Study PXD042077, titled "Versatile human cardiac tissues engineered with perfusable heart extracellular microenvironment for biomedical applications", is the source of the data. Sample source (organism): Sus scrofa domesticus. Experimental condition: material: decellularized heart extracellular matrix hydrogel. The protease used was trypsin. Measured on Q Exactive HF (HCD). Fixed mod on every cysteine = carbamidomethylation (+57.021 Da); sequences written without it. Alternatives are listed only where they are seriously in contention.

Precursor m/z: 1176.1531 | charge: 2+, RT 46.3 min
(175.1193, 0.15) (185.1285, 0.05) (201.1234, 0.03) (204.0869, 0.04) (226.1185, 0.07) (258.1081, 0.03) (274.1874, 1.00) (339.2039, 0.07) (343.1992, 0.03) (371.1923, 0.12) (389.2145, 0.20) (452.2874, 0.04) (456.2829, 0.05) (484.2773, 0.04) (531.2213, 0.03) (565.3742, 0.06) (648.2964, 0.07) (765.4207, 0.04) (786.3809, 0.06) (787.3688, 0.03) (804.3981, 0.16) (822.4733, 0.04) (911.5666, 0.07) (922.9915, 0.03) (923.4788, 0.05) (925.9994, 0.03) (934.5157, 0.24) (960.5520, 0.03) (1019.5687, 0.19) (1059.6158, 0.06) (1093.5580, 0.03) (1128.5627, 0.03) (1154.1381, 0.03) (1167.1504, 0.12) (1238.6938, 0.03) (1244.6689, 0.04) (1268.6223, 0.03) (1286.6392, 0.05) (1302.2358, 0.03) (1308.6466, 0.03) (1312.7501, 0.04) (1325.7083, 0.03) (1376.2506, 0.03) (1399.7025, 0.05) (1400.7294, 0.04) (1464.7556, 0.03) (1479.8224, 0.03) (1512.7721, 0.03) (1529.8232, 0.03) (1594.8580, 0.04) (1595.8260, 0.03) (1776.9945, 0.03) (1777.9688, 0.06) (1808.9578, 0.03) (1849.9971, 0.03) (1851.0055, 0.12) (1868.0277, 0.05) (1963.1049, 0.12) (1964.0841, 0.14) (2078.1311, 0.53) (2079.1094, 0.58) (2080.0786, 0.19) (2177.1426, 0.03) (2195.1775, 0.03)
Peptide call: IAEGIPQLLIVLTADRSGDDVR (prob. 90%)
Mods: none; Chemical formula: C102H175N29O34; Monoisotopic mass: 2350.2856 Da; Matched intensity: 68%; Backbone bonds with an ion: 10 of 21; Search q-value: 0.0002; Stretches of unproven order: I1-A2, P6-L8, L9-D15, S17-D19
Matched peaks: 175.1193: y1, 185.1285: b2, 226.1185: internal PQ, 258.1081: internal AEG, 274.1874: y2, 339.2039: internal IPQ, 343.1992: a4, 371.1923: b4, 389.2145: y3, 452.2874: internal IPQL, 456.2829: a5, 484.2773: b5, 565.3742: internal PQLLI, 648.2964: y6, 765.4207: y14^2+, 786.3809: y7-H2O, 787.3688: y7-NH3, 804.3981: y7, 822.4733: b8, 925.9994: y17-NH3^2+, 934.5157: y17^2+, 1019.5687: y19^2+, 1167.1504: p-H2O^2+, 1286.6392: y12-NH3, 1529.8232: y14, 1851.0055: y17-NH3, 1868.0277: y17, 1963.1049: b19, 1964.0841: y18-NH3, 2078.1311: b20